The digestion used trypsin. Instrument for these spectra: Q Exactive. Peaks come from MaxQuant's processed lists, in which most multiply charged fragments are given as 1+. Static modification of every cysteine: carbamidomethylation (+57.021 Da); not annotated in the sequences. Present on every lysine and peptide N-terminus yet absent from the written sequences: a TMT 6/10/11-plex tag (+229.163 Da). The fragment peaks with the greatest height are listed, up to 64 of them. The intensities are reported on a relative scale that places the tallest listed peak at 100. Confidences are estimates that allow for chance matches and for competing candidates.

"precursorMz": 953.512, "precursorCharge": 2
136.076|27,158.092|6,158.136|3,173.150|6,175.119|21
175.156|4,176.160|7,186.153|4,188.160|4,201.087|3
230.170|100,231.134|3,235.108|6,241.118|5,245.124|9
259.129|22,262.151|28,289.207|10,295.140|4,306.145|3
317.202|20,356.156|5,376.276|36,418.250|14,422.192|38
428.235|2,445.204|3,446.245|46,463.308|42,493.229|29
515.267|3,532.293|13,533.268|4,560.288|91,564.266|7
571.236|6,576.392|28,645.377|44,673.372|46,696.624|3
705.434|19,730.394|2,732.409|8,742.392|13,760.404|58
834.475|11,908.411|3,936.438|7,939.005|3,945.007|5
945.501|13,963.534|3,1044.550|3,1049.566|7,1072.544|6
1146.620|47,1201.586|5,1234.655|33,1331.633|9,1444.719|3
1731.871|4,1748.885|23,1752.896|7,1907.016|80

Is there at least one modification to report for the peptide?
Modifications to report: none.

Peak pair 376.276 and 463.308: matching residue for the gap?
Spacing 87.032 -> serine (S), residue mass 87.032.

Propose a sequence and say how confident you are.
SENISPSQEELSK (prob. 99%)

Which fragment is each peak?
- intact tag, 230.170
- a1+, 289.207
- b1+, 317.202
- y1+, 376.276
- a2+, 418.250
- b2-H2O+, 428.235
- b2+, 446.245
- y2+, 463.308
- a3+, 532.293
- b3+, 560.288
- int(PSQEE), 571.236
- y3+, 576.392
- a4+, 645.377
- b4+, 673.372
- y4+, 705.434
- a5+, 732.409
- b5-H2O+, 742.392
- b5+, 760.404
- y5+, 834.475
- prec-NH3++, 945.007
- y6-NH3+, 945.501
- a8+, 1044.550
- y7+, 1049.566
- b8+, 1072.544
- y8+, 1146.620
- b9+, 1201.586

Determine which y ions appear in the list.
y1, y2, y3, y4, y5, y7 and y8.

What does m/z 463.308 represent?
m/z 463.308: y2+, the last 2 residues (SK), charge 1+.